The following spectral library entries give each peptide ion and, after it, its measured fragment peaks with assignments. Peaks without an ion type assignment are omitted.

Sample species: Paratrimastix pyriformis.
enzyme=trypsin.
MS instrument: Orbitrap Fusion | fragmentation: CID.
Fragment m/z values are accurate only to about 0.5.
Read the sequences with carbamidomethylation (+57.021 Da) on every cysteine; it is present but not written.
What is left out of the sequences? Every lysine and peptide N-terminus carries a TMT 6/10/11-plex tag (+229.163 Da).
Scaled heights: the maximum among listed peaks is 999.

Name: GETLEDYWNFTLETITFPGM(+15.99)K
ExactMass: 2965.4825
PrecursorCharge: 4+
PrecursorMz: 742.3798
339.4 / 539 [y4^2+]
376.3 / 157 [y1]
412.8 / 243 [y5^2+]
519.8 / 84 [y7^2+]
580.2 / 168 [y3]
612.3 / 288 [b4-H2O or b8^2+]
630.4 / 94 [b4]
669.4 / 132 [b9^2+]
677.4 / 999 [y4]
678.4 / 378 [y4 13C]
691.6 / 108 [y10^2+]
793.6 / 198 [b11^2+]
824.4 / 78 [y5]
874.4 / 185 [b6]
875.3 / 81 [b6 13C]
1037.6 / 461 [b7]
1038.5 / 145 [y7]
1039.4 / 46 [y7 13C]
1136.9 / 521 [b17-H2O^2+]
Estimated confidence: 99%

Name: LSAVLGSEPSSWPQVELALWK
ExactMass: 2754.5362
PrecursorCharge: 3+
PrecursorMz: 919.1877
376.4 / 336 [y1]
377.4 / 37 [y1 13C]
412.3 / 42 [b2-H2O]
562.3 / 792 [y2]
563.3 / 219 [y2 13C]
600.5 / 151 [b4]
657.1 / 336 [y9^2+]
675.4 / 297 [y3]
676.4 / 101 [y3 13C]
713.5 / 281 [b5]
714.7 / 44 [b5 13C]
746.5 / 161 [y4]
747.6 / 81 [y4 13C]
857.5 / 82 [b7]
859.6 / 77 [y5]
860.6 / 29 [y5 13C]
884.5 / 106 [b15^2+]
885.3 / 267 [y13^2+]
949.1 / 85 [b16^2+]
986.6 / 425 [b8]
987.6 / 165 [b8 13C]
1005.9 / 294 [b17^2+]
1041.5 / 999 [b18^2+]
1083.6 / 30 [b9]
1087.7 / 38 [y7]
1098.1 / 845 [b19^2+]
1170.8 / 67 [b10]
1257.8 / 76 [b11]
1258.7 / 57 [b11 13C]
1312.9 / 307 [y9]
1314.0 / 262 [y9 13C]
1444.0 / 285 [b12]
1444.9 / 310 [b12 13C]
Estimated confidence: 99%

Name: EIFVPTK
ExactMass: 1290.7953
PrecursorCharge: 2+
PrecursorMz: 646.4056
331.3 / 53 [a1]
359.3 / 247 [b1]
360.2 / 12 [b1 13C]
376.3 / 112 [y1]
444.3 / 64 [a2]
472.3 / 221 [b2]
473.3 / 14 [b2 13C]
477.3 / 37 [y2]
556.4 / 23 [y3-H2O]
574.4 / 999 [y3]
575.4 / 83 [y3 13C]
591.4 / 29 [a3]
619.4 / 437 [b3]
620.4 / 29 [b3 13C]
637.4 / 107 [precursor-H2O^2+]
673.4 / 199 [y4]
674.4 / 14 [y4 13C]
690.5 / 72 [a4]
718.5 / 713 [b4]
820.6 / 248 [y5]
Estimated confidence: 99%

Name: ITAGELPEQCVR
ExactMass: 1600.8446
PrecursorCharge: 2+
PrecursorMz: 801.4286
315.4 / 160 [a1]
343.3 / 301 [b1]
417.3 / 25 [y3-NH3]
426.3 / 34 [b2-H2O]
434.2 / 21 [y3]
444.3 / 199 [b2]
487.4 / 41 [a3]
497.4 / 46 [b3-H2O]
515.3 / 178 [b3]
545.2 / 48 [y4-NH3]
562.2 / 362 [y4]
563.3 / 20 [y4 13C]
572.4 / 126 [b4]
673.4 / 116 [a5 or y5-H2O]
691.3 / 20 [y5]
701.4 / 757 [b5]
702.6 / 54 [b5 13C]
770.3 / 36 [y6-H2O]
771.4 / 107 [y6-NH3]
786.5 / 70 [a6]
788.3 / 544 [y6]
792.3 / 156 [precursor-H2O^2+]
814.6 / 599 [b6]
901.5 / 484 [y7]
911.5 / 21 [b7]
1030.6 / 93 [y8]
1040.8 / 330 [b8]
1087.6 / 403 [y9]
1088.5 / 52 [y9 13C]
1158.8 / 341 [y10]
1168.7 / 99 [b9]
1169.7 / 10 [b9 13C]
1241.8 / 28 [y11-H2O]
1260.0 / 999 [y11]
1328.8 / 48 [b10]
1427.9 / 95 [b11]
1428.9 / 11 [b11 13C]
Estimated confidence: 99%

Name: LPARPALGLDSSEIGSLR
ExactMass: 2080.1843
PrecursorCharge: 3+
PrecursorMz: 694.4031
315.4 / 74 [a1]
343.3 / 179 [b1]
432.3 / 34 [y4]
503.5 / 30 [b8^2+]
511.2 / 29 [b3]
528.4 / 32 [y5-NH3]
545.4 / 190 [y5]
546.4 / 64 [y5 13C]
559.9 / 46 [b9^2+]
617.7 / 999 [b10^2+]
661.2 / 70 [b11^2+]
674.5 / 28 [y6]
688.7 / 118 [precursor-H2O^3+]
704.7 / 38 [b12^2+]
761.4 / 47 [y7]
762.6 / 18 [y7 13C]
769.2 / 450 [b13^2+]
818.5 / 56 [b6-NH3]
819.6 / 27 [b6-NH3 13C]
825.9 / 95 [b14^2+]
830.5 / 29 [y8-H2O]
831.4 / 14 [y8-H2O 13C]
848.5 / 407 [y8]
849.6 / 219 [y8 13C]
870.4 / 779 [y17^2+]
888.8 / 135 [b16-H2O^2+]
897.9 / 120 [b16^2+]
963.3 / 194 [y9]
1133.7 / 41 [y11]
1414.9 / 48 [y14]
Estimated confidence: 99%

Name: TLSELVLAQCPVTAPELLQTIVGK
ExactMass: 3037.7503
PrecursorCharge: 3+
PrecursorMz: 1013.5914
376.4 / 635 [y1]
433.3 / 686 [y2]
444.4 / 303 [b2]
532.3 / 545 [y3]
533.2 / 214 [y3 13C]
848.0 / 980 [y14^2+ or b14-H2O^2+]
857.0 / 604 [b14^2+]
985.6 / 560 [b7]
992.0 / 241 [y16^2+]
1184.8 / 444 [b9]
1197.9 / 310 [b20^2+]
1326.8 / 999 [y10]
1328.0 / 857 [y10 13C]
1344.8 / 500 [b10]
1397.9 / 366 [y11]
1398.9 / 270 [y11 13C]
Estimated confidence: 99%